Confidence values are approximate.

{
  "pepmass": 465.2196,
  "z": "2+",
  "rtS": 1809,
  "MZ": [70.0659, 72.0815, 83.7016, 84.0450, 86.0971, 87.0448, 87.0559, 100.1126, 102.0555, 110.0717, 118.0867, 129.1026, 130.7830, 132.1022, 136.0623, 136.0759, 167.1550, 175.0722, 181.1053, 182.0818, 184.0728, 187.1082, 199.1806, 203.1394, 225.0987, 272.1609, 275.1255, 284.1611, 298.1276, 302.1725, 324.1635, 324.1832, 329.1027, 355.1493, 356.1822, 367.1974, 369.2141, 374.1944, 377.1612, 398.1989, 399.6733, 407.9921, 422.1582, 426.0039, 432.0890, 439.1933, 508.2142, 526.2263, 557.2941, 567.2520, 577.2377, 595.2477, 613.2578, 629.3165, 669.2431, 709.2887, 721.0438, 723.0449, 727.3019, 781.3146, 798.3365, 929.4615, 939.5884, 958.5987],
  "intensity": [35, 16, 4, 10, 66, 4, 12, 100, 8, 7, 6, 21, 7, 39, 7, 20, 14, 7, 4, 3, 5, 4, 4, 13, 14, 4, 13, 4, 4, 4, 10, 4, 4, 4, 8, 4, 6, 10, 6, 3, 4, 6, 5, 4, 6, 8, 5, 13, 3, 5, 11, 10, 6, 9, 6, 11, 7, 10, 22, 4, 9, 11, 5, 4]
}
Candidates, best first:
  SHVDSSNAL (confidence 0.99)
Molecular formula: C37H60N12O16; Monoisotopic mass: 928.4250 Da; Error: -0.4 ppm; Bond coverage: 7 of 8; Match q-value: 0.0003; Species: Homo sapiens
What each peak is:
132.1022  y1
203.1394  y2
225.0987  b2
324.1635  b3
439.1933  b4
526.2263  b5
613.2578  b6
727.3019  b7
798.3365  b8
399.6733  b8++
508.2142  b5-H2O
595.2477  b6-H2O
298.1276  b6-H2O++
709.2887  b7-H2O
355.1493  b7-H2O++
781.3146  b8-NH3
72.0815  immonium V
86.0971  immonium L/I
87.0559  immonium N
110.0717  immonium H

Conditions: Organism of origin: Homo sapiens. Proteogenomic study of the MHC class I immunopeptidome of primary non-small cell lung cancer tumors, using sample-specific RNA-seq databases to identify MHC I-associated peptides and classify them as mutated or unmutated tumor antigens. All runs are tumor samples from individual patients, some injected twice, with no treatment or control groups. The sample: material: lung tumor tissue; clinical group: non-small cell lung carcinoma; extract: MHC class I immunoprecipitation (W6/32), eluted peptides. Take into account that no protease digestion was applied to these peptides. The spectra were recorded on orbitrap.